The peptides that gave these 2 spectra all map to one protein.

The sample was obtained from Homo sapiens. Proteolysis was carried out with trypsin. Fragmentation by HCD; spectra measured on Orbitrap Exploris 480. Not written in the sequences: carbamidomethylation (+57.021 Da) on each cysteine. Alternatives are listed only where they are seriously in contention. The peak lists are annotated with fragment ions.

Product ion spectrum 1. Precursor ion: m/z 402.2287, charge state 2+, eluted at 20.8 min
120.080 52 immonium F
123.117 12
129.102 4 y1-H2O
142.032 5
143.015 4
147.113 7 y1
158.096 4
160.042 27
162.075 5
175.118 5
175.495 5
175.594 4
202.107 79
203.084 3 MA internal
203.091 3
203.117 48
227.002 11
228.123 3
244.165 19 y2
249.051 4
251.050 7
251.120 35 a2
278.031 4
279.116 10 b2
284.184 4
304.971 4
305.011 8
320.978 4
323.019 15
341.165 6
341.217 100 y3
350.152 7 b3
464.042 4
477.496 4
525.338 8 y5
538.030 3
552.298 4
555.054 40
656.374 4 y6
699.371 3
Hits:
  FMAIPPK, high

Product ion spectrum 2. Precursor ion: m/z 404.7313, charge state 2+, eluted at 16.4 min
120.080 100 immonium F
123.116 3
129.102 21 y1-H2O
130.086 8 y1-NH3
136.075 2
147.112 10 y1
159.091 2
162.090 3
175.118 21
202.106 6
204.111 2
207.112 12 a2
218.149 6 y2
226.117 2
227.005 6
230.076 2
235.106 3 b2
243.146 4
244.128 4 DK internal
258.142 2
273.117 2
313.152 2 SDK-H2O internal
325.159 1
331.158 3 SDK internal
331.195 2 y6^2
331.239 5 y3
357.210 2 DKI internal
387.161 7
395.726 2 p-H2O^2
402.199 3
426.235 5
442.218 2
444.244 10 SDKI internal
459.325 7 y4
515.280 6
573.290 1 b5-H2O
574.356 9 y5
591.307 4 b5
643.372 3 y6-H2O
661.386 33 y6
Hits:
  FSDKIAK, high

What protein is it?
Kappa-casein (CSN3, P02668, Bos taurus).

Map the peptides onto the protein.
FSDKIAK (39-45), FMAIPPK (126-132).

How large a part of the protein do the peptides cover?
14 of 190 residues; coverage 7%.